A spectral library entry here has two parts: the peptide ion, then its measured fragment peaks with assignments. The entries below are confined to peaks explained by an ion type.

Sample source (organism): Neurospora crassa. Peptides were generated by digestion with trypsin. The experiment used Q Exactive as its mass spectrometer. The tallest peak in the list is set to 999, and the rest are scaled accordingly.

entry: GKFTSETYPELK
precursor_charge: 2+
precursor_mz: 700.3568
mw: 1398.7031
peak_list:
  101.108: 23  # immonium K
  102.055: 82  # immonium E
  120.081: 190  # immonium F
  129.103: 999  # y1-H2O
  130.087: 125  # y1-NH3
  136.076: 169  # immonium Y
  147.113: 293  # y1
  169.098: 81  # b2-NH3
  186.124: 315  # b2
  242.187: 26  # y2-H2O
  260.198: 185  # y2
  315.181: 90  # b3-H2O
  333.193: 101  # b3
  340.187: 92  # internal-PEL
  486.293: 346  # y4
  750.403: 24  # y6
Match confidence: almost certain

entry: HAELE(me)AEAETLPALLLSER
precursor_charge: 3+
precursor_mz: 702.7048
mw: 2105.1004
peak_list:
  102.056: 147  # immonium E
  110.072: 169  # immonium H
  141.103: 99  # internal-PA-CO
  158.093: 31  # y1-NH3
  169.098: 194  # internal-PA
  173.093: 39  # internal-AE-CO
  173.129: 36  # internal-LS-CO
  175.120: 254  # y1
  183.150: 44  # internal-LP-CO
  187.144: 66  # internal-TL-CO
  197.129: 49  # internal-TL-H2O
  199.181: 30  # internal-LL-CO
  201.088: 139  # internal-AE
  201.124: 63  # internal-LS
  209.104: 106  # b2
  211.145: 35  # internal-LP
  215.140: 55  # internal-TL
  227.176: 25  # internal-LL
  243.136: 29  # internal-EL
  272.125: 30  # internal-AEA
  282.182: 167  # internal-LPA
  284.125: 146  # internal-AET-H2O
  297.649: 25  # b5²⁺
  302.137: 26  # internal-AET
  320.136: 51  # b3-H2O
  333.166: 35  # b6²⁺
  338.146: 75  # b3
  374.171: 25  # y3-NH3
  391.194: 71  # y3
  395.267: 84  # internal-LPAL
  397.687: 46  # b7²⁺
  433.207: 38  # b8²⁺
  449.773: 72  # y8²⁺
  451.231: 83  # b4
  504.281: 108  # y4
  508.352: 29  # internal-PALLL
  539.246: 31  # b10-H2O²⁺
  566.294: 25  # a5
  594.290: 186  # b5
  617.363: 134  # y5
  637.336: 30  # a6
  665.327: 182  # b6
  730.451: 120  # y6
  766.374: 41  # a7
  794.370: 320  # b7
  801.487: 117  # y7
  865.406: 167  # b8
  881.520: 43  # y8-NH3
  898.538: 999  # y8
  994.449: 82  # b9
  1077.486: 120  # b10-H2O
  1095.497: 50  # b10
Match confidence: highly likely

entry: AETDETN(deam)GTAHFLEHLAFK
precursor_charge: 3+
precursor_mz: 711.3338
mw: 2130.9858
peak_list:
  102.056: 419  # immonium E
  110.072: 675  # immonium H
  120.081: 358  # immonium F
  129.103: 400  # y1-H2O
  130.087: 213  # y1-NH3
  147.113: 339  # y1
  173.093: 999  # a2
  183.114: 96  # y3²⁺
  201.088: 691  # b2
  276.172: 57  # y2-H2O
  284.125: 51  # b3-H2O
  294.182: 273  # y2
  302.134: 48  # b3
  328.115: 106  # internal-ETD-H2O
  346.125: 113  # internal-ETD
  365.220: 264  # y3
  380.193: 73  # internal-LEH
  478.305: 118  # y4
  571.312: 93  # y9²⁺
  615.366: 94  # y5
  685.865: 125  # y12²⁺
  743.380: 106  # y13²⁺
  744.401: 108  # y6
  793.906: 93  # y14²⁺
  794.406: 105  # y14²⁺ isotope
  857.491: 113  # y7
  1004.559: 175  # y8
  1141.617: 100  # y9
Match confidence: almost certain